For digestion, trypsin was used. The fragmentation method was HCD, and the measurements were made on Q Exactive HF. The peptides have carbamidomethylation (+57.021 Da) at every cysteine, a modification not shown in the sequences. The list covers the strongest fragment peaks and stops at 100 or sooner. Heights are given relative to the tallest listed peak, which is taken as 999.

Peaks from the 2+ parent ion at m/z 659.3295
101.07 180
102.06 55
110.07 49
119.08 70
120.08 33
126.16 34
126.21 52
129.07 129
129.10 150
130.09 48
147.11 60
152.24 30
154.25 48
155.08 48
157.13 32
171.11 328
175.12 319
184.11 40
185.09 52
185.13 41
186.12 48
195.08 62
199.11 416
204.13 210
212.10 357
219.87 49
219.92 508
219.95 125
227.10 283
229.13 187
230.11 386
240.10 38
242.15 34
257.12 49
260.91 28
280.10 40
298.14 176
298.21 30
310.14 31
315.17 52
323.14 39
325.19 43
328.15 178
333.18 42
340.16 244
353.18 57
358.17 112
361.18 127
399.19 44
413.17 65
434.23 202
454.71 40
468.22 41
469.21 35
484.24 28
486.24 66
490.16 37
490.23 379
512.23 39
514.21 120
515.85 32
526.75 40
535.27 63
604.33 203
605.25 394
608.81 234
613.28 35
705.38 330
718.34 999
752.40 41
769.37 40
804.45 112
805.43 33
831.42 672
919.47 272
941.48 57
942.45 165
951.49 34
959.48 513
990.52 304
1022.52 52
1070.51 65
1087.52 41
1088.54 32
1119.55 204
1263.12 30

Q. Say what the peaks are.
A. 147.11 y1+ | 204.13 y2+ | 333.18 y3+ | 434.23 y4+ | 604.33 y6+ | 705.38 y7+ | 804.45 y8+ | 919.47 y9+ | 990.52 y10+ | 1119.55 y11+ | 608.81 y12++ | 199.11 b2+ | 328.15 b3+ | 399.19 b4+ | 514.21 b5+ | 613.28 b6+ | 129.10 y1-H2O+ | 130.09 y1-NH3+ | 186.12 y2-H2O+ | 315.17 y3-H2O+ | 310.14 b3-H2O+ | 171.11 a2+ | 298.14 PEA internal | 413.17 PEAD internal | 512.23 PEADV internal | 102.06 imm E

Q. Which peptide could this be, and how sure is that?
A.
- TPEADVTGLTEGK	0.99